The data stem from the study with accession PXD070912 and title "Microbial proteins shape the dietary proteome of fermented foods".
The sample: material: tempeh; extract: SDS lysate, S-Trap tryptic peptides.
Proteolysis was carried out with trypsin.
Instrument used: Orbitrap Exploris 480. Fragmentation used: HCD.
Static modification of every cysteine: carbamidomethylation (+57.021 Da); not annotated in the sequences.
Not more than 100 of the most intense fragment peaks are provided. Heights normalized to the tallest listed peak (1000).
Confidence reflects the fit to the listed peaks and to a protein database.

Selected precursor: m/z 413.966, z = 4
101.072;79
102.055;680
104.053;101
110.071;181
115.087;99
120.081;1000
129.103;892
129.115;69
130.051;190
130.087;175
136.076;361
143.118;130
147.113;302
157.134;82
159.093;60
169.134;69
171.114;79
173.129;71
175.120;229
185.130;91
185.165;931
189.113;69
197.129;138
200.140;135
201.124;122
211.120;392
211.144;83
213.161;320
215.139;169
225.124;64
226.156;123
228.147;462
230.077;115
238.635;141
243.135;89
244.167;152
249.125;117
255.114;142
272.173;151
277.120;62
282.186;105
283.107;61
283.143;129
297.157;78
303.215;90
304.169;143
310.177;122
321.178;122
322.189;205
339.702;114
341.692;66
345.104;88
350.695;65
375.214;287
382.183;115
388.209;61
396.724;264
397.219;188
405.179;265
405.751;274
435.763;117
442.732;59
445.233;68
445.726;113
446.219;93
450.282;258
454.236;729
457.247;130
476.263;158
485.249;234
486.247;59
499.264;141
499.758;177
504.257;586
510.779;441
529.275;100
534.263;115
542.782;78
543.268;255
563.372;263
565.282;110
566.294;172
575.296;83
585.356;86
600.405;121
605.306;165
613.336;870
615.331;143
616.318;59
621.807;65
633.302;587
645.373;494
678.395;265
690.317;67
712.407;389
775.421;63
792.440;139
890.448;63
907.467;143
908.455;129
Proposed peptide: ARFEELN(+0.98)NDLFRK
Confidence: confident, 98%
Chemical formula: C73H113N21O23 | Share of listed intensity explained: 46% | Observed mass: 1651.835 Da | Residues whose order the peaks leave open: A1-R2
Annotated peaks: E immonium (102.055) | F immonium (120.081) | y1-H2O (129.103) | R immonium (129.115) | y1-NH3 (130.087) | y1 (147.113) | b2-NH3 (211.120) | b2 (228.147) | y4++ (282.186) | y2 (303.215) | y5++ (339.702) | N(+0.98)ND internal (345.104) | b3 (375.214) | y6-NH3++ (388.209) | y6++ (396.724) | y7-H2O++ (445.233) | y7-NH3++ (445.726) | y3 (450.282) | y7++ (454.236) | a4 (476.263) | b4-H2O (486.247) | b4 (504.257) | y8++ (510.779) | y4 (563.372) | y9-H2O++ (566.294) | y9++ (575.296) | a5 (605.306) | b5 (633.302) | y5 (678.395) | y6-NH3 (775.421) | y6 (792.440) | y7-NH3 (890.448) | y7 (907.467)